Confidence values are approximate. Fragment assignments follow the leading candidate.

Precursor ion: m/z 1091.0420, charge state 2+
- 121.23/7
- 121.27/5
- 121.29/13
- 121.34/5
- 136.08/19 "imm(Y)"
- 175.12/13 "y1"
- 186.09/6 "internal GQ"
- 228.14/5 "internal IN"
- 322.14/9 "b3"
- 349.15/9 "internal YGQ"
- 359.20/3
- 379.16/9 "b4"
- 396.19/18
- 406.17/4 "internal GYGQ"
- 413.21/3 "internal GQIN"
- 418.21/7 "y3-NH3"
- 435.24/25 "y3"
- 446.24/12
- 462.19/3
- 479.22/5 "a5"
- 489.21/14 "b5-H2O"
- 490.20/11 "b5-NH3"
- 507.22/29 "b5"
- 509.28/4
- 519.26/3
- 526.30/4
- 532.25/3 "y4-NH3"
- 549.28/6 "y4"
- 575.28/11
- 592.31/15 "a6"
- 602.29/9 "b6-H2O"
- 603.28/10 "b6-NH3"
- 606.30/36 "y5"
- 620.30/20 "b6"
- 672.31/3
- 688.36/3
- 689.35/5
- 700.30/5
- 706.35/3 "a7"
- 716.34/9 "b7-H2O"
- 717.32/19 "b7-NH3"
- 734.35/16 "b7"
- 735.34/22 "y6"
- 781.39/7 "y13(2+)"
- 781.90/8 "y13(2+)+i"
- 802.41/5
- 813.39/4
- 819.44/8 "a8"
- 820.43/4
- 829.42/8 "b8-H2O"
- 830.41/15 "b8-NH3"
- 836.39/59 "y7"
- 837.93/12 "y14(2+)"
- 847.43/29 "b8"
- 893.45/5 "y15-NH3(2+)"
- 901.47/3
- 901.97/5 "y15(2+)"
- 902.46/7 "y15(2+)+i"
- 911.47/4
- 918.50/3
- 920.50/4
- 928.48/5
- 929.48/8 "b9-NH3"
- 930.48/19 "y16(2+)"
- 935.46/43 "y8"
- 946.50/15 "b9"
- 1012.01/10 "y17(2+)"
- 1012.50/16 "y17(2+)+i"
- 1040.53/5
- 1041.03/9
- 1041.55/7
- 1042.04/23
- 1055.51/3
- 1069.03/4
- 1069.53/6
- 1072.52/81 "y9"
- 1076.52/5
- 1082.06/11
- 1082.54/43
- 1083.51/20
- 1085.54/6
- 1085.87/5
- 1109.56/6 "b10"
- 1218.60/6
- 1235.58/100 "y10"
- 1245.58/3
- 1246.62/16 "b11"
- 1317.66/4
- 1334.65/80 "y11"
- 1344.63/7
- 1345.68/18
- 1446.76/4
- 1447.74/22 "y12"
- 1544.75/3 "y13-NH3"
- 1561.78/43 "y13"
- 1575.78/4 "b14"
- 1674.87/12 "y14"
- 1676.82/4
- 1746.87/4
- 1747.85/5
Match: TGYGQINIVYHVTEGNPYR
Reliability: 99%
Other candidates: -
Formula: C98H145N27O30 | Precursor error: +2.0 ppm | Intensity explained: 74% | Bonds covered: 16 of 18 | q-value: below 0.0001 | Protein: Outer membrane protein assembly factor BamA (Amuc_1053, B2UQZ4) | Residues: 380-398 | Observed mass: 2180.069 Da

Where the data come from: The sample was prepared from Akkermansia muciniphila ATCC BAA-835. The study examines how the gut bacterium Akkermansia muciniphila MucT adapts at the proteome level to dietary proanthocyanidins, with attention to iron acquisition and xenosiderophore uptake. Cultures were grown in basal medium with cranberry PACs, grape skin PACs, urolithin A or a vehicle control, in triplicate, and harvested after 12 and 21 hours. The sample: strain: MucT (ATCC BAA-835); material: cells; medium: basal medium; treatment: vehicle control; time: 12 h. Peptides were produced with trypsin as the protease. Fragmentation was carried out by HCD, with Orbitrap Exploris 480 as the instrument.